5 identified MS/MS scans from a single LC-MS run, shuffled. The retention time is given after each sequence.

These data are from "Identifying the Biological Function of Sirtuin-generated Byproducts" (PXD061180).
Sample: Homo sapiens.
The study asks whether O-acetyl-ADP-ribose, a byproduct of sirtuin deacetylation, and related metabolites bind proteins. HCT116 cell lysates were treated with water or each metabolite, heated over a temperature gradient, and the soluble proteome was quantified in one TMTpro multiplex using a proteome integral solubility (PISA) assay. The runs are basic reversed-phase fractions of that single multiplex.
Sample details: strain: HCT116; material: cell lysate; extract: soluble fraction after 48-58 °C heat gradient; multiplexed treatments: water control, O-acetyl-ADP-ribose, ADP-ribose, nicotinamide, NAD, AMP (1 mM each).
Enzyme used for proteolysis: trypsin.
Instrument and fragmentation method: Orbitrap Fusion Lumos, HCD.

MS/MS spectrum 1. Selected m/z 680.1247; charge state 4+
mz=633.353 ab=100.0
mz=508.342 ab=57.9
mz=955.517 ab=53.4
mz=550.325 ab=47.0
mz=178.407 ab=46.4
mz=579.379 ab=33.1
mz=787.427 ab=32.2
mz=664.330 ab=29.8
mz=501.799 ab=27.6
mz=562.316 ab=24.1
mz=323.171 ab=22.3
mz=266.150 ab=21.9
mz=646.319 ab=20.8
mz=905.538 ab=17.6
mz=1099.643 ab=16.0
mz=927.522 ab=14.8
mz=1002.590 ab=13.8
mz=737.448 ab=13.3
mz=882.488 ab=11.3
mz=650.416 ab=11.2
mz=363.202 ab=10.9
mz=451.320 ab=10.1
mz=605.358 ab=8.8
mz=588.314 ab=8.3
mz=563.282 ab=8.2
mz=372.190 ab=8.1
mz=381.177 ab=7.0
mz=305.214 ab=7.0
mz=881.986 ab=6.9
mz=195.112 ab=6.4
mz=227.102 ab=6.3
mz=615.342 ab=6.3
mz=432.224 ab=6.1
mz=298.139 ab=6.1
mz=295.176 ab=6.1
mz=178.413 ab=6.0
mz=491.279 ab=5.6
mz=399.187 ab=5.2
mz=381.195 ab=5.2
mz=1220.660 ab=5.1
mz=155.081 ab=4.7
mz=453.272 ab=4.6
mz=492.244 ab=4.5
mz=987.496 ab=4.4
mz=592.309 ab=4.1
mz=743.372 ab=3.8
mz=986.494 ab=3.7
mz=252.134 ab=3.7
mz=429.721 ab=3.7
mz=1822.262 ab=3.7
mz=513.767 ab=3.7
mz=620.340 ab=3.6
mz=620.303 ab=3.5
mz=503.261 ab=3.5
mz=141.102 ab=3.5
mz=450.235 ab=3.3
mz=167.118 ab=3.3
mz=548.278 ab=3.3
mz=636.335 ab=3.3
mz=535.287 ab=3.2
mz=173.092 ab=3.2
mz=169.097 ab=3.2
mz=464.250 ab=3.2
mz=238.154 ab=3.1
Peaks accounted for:
- internal-AP-CO, 141.102
- internal-PG, 155.081
- internal-PP-CO, 167.118
- internal-AP, 169.097
- internal-AT, 173.092
- internal-PP, 195.112
- internal-PE, 227.102
- internal-PGP, 252.134
- internal-PAP, 266.150
- internal-APE, 298.139
- whole tag, 305.214
- internal-APGP, 323.171
- internal-PAPP, 363.202
- internal-PEAT, 399.187
- internal-PPPAS, 450.235
- y1, 451.320
- y7^2+, 453.272
- b2, 491.279
- internal-PPAPE, 492.244
- y8^2+, 501.799
- y2, 508.342
- y9^2+, 550.325
- b3, 562.316
- internal-PPAPEA, 563.282
- y3, 579.379
- a4, 605.358
- b4-H2O, 615.342
- b4, 633.353
- y4, 650.416
- y5, 737.448
- b6, 787.427
- y16^2+, 881.986
- y16^2+ isotope, 882.488
- y7, 905.538
- a8, 927.522
- b8, 955.517
- y8, 1002.590
- y9, 1099.643
- b11, 1220.660
Candidates:
1. (+304.21)-GEAAPGPAPPAPEATPPPASAAGK(+304.21) - secure, 99%
Retention time: 26.6 min

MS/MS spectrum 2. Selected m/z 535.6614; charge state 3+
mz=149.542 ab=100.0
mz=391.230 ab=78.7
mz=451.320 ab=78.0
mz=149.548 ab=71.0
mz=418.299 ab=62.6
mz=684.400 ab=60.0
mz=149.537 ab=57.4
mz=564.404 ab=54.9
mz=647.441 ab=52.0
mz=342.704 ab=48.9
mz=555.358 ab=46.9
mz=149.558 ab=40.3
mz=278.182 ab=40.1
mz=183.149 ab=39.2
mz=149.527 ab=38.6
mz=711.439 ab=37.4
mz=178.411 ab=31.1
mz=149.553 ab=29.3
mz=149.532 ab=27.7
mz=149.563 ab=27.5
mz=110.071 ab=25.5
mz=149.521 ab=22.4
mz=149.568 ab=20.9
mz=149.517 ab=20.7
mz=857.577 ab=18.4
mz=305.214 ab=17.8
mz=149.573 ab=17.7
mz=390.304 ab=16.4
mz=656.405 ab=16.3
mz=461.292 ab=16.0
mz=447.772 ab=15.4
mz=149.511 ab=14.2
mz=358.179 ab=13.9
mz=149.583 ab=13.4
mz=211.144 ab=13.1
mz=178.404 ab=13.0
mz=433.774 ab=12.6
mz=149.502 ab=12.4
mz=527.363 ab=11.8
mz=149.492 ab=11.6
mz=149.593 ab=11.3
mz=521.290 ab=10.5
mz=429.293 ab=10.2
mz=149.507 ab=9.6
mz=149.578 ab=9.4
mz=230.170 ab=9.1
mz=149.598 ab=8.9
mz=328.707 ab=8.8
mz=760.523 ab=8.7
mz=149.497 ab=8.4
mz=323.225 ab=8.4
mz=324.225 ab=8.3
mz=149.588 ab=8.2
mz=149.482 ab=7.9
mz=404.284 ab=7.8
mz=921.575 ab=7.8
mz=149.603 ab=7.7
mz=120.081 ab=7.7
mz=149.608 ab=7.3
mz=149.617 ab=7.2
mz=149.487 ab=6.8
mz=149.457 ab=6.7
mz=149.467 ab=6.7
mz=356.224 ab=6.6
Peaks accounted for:
- H immonium, 110.071
- internal-PI-CO, 183.149
- internal-PI, 211.144
- b2^2+, 278.182
- whole tag, 305.214
- y3-CH4SO^2+, 324.225
- b3^2+, 342.704
- y3^2+, 356.224
- internal-PIM(+15.99), 358.179
- a1, 390.304
- b4^2+, 391.230
- b1, 418.299
- y5-CH4SO^2+, 429.293
- b5^2+, 447.772
- y1, 451.320
- y5^2+, 461.292
- b6^2+, 521.290
- a2, 527.363
- b2, 555.358
- y2, 564.404
- y3-CH4SO, 647.441
- a3, 656.405
- b3, 684.400
- y3, 711.439
- y4-CH4SO, 760.523
- y5-CH4SO, 857.577
- y5, 921.575
Candidates:
1. (+304.21)-IHEPIM(+15.99)LK(+304.21) - secure, 99%
Retention time: 33.1 min

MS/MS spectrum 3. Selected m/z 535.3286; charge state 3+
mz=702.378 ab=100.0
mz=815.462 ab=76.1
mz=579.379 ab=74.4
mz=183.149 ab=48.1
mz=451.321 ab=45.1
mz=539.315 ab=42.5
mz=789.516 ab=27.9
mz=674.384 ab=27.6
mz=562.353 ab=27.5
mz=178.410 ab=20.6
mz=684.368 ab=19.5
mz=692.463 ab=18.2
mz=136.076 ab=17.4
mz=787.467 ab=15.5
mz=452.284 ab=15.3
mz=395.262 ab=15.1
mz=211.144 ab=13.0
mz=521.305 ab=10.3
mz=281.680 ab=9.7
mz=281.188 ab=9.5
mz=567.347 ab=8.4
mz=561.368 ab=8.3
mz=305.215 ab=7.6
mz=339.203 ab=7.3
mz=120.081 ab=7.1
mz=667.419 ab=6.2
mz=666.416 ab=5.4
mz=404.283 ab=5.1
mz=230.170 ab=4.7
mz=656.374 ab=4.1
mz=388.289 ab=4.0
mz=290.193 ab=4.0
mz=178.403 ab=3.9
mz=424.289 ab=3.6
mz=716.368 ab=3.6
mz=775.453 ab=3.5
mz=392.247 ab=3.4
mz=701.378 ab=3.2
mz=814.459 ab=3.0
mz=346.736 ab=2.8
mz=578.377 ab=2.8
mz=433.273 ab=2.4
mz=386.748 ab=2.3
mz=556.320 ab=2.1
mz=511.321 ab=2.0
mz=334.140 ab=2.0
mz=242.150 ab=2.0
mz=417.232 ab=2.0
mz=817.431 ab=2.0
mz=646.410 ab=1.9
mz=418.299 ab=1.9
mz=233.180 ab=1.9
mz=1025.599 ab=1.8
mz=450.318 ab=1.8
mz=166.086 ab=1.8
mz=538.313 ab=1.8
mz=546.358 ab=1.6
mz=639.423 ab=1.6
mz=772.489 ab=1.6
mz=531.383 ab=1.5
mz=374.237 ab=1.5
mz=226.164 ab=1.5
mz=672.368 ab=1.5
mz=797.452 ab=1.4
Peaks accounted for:
- F immonium, 120.081
- Y immonium, 136.076
- internal-LP-CO, 183.149
- internal-LP, 211.144
- y1^2+, 226.164
- internal-IQ, 242.150
- y2-NH3^2+, 281.680
- y2^2+, 290.193
- whole tag, 305.215
- internal-PIQ, 339.203
- y3^2+, 346.736
- y4-NH3^2+, 386.748
- y4^2+, 395.262
- a1, 424.289
- y1, 451.321
- b1, 452.284
- a2, 511.321
- b2-H2O, 521.305
- b2, 539.315
- y2-H2O, 561.368
- y2-NH3, 562.353
- y2, 579.379
- a3, 674.384
- b3-H2O, 684.368
- y3, 692.463
- b3, 702.378
- y4-NH3, 772.489
- a4, 787.467
- y4, 789.516
- b4-H2O, 797.452
- b4, 815.462
- b6, 1025.599
Candidates:
1. (+304.21)-FSYLPIQK(+304.21) - secure, 99%
Retention time: 66.8 min

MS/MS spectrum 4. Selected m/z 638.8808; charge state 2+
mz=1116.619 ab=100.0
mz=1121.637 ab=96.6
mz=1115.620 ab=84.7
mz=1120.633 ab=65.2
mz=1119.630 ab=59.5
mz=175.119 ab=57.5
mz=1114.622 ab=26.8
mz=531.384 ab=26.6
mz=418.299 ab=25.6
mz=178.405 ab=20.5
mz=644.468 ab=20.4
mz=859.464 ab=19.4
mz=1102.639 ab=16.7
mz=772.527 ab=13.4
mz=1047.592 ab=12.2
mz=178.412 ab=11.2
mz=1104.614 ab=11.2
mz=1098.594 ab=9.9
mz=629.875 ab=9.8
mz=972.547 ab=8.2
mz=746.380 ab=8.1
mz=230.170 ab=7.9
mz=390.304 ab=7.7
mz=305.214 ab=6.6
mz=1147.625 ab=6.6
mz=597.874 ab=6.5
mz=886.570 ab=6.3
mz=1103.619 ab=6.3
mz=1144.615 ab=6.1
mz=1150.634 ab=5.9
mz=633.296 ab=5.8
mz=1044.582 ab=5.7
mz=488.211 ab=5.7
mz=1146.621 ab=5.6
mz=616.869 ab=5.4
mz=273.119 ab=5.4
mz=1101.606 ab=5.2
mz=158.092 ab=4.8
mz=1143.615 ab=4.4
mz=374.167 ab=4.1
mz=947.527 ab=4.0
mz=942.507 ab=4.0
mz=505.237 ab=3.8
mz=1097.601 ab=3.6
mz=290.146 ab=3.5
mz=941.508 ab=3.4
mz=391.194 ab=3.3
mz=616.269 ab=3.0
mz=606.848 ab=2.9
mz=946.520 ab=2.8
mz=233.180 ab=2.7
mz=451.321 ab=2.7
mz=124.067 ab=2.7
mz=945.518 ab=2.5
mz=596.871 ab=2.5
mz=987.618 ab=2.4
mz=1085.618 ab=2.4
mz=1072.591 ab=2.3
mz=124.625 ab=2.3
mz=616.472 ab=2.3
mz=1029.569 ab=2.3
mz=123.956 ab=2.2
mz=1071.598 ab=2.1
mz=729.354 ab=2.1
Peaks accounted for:
- y1-NH3, 158.092
- y1, 175.119
- y2-NH3, 273.119
- y2, 290.146
- whole tag, 305.214
- y3-NH3, 374.167
- a1, 390.304
- y3, 391.194
- b1, 418.299
- y4-NH3, 488.211
- y4, 505.237
- b2, 531.384
- y5-NH3, 616.269
- a3, 616.472
- precursor-H2O^2+, 629.875
- y5, 633.296
- b3, 644.468
- y6-NH3, 729.354
- y6, 746.380
- b4, 772.527
- y7, 859.464
- b5, 886.570
- b6, 987.618
- b7-NH3, 1085.618
- b7, 1102.639
Candidates:
1. (+304.21)-LLLQNTDR - secure, 99%
Retention time: 29.2 min

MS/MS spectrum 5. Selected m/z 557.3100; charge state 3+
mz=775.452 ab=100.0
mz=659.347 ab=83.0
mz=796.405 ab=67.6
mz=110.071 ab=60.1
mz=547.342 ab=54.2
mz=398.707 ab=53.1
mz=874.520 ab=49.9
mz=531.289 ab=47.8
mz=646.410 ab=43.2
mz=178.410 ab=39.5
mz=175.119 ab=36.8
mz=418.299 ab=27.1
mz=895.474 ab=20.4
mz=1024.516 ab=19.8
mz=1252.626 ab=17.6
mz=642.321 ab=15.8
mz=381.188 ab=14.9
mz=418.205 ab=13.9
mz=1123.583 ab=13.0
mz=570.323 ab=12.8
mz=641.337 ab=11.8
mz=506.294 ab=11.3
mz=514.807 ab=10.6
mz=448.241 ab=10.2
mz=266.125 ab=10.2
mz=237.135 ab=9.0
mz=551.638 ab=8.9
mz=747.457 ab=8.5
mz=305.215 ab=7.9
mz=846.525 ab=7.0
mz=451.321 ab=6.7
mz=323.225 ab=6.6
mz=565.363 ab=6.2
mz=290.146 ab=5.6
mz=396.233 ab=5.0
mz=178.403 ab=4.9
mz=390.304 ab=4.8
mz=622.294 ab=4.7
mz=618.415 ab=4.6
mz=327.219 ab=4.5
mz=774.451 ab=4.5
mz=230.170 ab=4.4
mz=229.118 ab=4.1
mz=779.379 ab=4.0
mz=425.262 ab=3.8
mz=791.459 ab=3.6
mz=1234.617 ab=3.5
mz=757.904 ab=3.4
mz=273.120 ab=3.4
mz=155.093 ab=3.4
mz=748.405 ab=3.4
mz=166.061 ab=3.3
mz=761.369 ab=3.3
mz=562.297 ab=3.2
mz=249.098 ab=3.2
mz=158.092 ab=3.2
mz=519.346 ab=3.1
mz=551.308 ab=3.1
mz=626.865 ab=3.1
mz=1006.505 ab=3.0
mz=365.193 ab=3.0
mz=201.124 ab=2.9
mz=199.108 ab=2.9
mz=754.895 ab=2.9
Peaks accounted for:
- H immonium, 110.071
- y1-NH3, 158.092
- y1, 175.119
- internal-EV-CO, 201.124
- internal-EV, 229.118
- internal-VH, 237.135
- internal-HQ, 266.125
- y2-NH3, 273.120
- y2, 290.146
- whole tag, 305.215
- internal-VHQ, 365.193
- a1, 390.304
- y6^2+, 398.707
- y3, 418.205
- b1, 418.299
- y7^2+, 448.241
- b6^2+, 506.294
- a2, 519.346
- y4, 531.289
- b2, 547.342
- precursor-H2O^3+, 551.308
- precursor-NH3^3+, 551.638
- y9^2+, 562.297
- b7^2+, 570.323
- a3, 618.415
- b8^2+, 626.865
- y5-H2O, 641.337
- y5-NH3, 642.321
- b3, 646.410
- y5, 659.347
- a4, 747.457
- b10^2+, 748.405
- b4, 775.452
- y6-NH3, 779.379
- y6, 796.405
- a5, 846.525
- b5, 874.520
- y7, 895.474
- y8-H2O, 1006.505
- y8, 1024.516
- y9, 1123.583
- y10-H2O, 1234.617
- y10, 1252.626
Candidates:
1. (+304.21)-LEVEVHQLQDR - secure, 99%
Retention time: 27.7 min